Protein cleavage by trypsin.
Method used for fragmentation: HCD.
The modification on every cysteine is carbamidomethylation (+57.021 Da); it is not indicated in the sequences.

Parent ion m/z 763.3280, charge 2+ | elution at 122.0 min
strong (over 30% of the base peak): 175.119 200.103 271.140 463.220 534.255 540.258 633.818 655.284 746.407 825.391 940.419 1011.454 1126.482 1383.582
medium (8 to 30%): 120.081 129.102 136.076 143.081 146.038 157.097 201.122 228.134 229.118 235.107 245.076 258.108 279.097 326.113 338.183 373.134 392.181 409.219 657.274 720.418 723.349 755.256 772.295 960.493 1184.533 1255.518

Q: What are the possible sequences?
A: (carb)-VGAEDADGIDMAYR - firm, 99%

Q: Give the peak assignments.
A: y(1) (175.119) | y(7) (825.391) | y(5) (655.284) | b(2) (200.103) | y(10) (1126.482) | y(4) (540.258) | y(8) (940.419) | y(9) (1011.454) | b(3) (271.140) | y(13) (1383.582) | internal GAE (258.108) | internal ID-CO (201.122) | internal GAED (373.134) | y(11) (1255.518) | immonium Y (136.076) | y(3) (409.219) | y(2) (338.183) | internal ID (229.118) | b(1) (143.081) | internal ED (245.076) | internal AY (235.107)